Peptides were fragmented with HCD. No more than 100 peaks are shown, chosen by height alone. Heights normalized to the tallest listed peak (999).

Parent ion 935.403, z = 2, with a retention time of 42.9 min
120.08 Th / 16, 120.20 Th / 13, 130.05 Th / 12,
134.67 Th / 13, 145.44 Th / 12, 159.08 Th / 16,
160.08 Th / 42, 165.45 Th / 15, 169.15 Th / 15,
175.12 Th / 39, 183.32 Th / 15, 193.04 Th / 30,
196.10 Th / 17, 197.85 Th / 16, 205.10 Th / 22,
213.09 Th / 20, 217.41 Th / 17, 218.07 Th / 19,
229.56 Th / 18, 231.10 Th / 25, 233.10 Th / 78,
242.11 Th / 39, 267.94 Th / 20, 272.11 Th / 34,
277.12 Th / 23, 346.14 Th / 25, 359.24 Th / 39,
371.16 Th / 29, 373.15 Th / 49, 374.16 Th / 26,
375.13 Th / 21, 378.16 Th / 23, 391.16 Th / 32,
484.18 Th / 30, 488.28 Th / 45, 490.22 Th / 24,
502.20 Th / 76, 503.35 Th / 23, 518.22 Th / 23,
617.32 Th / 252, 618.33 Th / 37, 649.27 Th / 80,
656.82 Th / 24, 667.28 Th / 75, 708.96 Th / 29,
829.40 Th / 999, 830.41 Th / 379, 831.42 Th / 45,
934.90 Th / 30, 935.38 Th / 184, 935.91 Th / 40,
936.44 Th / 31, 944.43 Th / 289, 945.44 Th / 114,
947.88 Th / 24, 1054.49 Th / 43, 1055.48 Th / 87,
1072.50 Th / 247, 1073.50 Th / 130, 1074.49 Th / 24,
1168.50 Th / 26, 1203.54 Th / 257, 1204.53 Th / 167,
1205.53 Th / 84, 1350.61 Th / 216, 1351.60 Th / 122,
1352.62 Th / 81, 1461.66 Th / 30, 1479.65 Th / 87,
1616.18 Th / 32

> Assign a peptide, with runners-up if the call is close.
MTGTEFMQDPDEEALR 99%

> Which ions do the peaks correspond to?
120.08: immonium F, 159.08: internal TG, 175.12: y1, 205.10: a2, 213.09: internal DP, 231.10: internal TE, 233.10: b2, 272.11: b3-H2O, 277.12: internal EF, 359.24: y3, 373.15: b4-H2O, 391.16: b4, 488.28: y4, 502.20: b5-H2O, 617.32: y5, 618.33: y5+i, 649.27: b6-H2O, 667.28: b6, 829.40: y7, 830.41: y7+i, 944.43: y8, 1054.49: y9-H2O, 1055.48: y9-NH3, 1072.50: y9, 1073.50: y9+i, 1203.54: y10, 1350.61: y11, 1351.60: y11+i, 1461.66: y12-H2O, 1479.65: y12